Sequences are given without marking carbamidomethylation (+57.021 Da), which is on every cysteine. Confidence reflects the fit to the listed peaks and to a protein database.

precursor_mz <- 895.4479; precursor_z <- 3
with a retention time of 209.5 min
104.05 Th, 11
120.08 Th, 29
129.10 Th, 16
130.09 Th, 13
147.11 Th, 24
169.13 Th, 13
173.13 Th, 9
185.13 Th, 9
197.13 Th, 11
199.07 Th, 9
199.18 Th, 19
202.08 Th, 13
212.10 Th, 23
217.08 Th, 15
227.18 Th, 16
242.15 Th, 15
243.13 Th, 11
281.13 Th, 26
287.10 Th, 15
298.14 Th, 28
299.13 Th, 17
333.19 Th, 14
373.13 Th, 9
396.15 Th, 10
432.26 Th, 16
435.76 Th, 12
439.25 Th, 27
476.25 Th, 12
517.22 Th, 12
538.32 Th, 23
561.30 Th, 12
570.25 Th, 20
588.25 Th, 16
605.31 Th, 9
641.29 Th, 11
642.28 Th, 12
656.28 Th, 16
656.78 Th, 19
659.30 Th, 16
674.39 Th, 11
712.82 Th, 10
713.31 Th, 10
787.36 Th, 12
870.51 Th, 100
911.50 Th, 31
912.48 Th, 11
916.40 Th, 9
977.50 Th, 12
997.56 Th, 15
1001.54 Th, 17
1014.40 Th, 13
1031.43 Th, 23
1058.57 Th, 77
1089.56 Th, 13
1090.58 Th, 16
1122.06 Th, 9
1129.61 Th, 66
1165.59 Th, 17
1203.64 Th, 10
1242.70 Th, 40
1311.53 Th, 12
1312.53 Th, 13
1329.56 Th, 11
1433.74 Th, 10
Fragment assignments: 147.11 is y1, 333.19 is y2, 432.26 is y3, 561.30 is y4, 674.39 is y5, 870.51 is y7, 435.76 is y7(2+), 1001.54 is y8, 1058.57 is y9, 1129.61 is y10, 1242.70 is y11, 217.08 is b2, 517.22 is b5, 588.25 is b6, 659.30 is b7, 787.36 is b8, 916.40 is b9, 1031.43 is b10, 1329.56 is b13, 129.10 is y1-H2O, 130.09 is y1-NH3, 199.07 is b2-H2O, 298.14 is b3-H2O, 570.25 is b6-H2O, 641.29 is b7-H2O, 642.28 is b7-NH3, 1014.40 is b10-NH3, 1311.53 is b13-H2O, 1312.53 is b13-NH3, 169.13 is internal PV-CO, 185.13 is internal IA, 197.13 is internal PV, 199.18 is internal II-CO, 202.08 is internal NS, 212.10 is internal PN, 227.18 is internal II, 242.15 is internal IAG, 243.13 is internal LE, 281.13 is internal PNS-H2O, 299.13 is internal PNS, 373.13 is internal QED, 439.25 is internal PVLE, 538.32 is internal PVLEV, 104.05 is Imm-M
Hits:
1. DTVNSAAQEDPNSIIAGMPVLEVWK (prob. 99%)
Mods: none; Molecular formula: C117H186N30O40S; Error: +2.1 ppm; Bonds covered: 18 of 24; Precursor neutral mass: 2683.322 Da

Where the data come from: The sample was sourced from Homo sapiens. Sample conditions: method: Q Exactive, LC-MS/MS. Fragmentation: HCD.